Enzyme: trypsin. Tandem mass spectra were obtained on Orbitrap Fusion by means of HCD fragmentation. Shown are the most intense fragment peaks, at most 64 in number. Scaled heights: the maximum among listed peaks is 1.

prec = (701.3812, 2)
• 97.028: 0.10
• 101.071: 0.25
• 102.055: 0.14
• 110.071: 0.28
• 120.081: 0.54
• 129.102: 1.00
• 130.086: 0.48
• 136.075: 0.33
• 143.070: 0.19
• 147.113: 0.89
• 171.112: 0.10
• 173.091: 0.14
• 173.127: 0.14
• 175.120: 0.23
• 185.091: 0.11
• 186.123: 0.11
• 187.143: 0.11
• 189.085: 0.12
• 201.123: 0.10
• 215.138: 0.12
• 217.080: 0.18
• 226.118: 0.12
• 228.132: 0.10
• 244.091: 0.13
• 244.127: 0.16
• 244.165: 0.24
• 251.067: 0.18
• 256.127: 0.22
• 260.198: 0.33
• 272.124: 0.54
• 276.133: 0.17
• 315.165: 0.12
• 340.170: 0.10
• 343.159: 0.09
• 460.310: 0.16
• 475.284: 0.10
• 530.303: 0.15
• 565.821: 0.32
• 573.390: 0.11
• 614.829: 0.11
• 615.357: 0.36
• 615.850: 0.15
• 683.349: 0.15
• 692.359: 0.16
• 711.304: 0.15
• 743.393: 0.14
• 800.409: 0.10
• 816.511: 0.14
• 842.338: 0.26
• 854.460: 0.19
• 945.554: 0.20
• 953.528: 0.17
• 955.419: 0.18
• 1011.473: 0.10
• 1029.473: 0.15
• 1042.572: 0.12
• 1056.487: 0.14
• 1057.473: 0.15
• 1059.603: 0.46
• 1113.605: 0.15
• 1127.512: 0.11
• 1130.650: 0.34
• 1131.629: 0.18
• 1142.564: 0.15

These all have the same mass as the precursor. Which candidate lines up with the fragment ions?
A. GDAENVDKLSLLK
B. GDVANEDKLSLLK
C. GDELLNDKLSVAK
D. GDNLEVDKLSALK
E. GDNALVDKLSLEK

Choose B, GDVANEDKLSLLK. Matched b and y ions per candidate: 9 for A, 15 for B, 2 for C, 4 for D and 2 for E.

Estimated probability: 99%
Assigned peaks: 129.102 y1-H2O | 147.113 y1 | 272.124 b3 | 130.086 y1-NH3 | 1059.603 y9 | 615.357 y11++ | 1130.650 y10 | 260.198 y2 | 565.821 y10++ | 945.554 y8 | 244.127 a3 | 460.310 y4 | 1029.473 b10 | 1113.605 y10-NH3 | 1142.564 b11 | 530.303 y9++ | 102.055 E immonium | 816.511 y7 | 1042.572 y9-NH3 | 315.165 a4 | 573.390 y5 | 1011.473 b10-H2O | 343.159 b4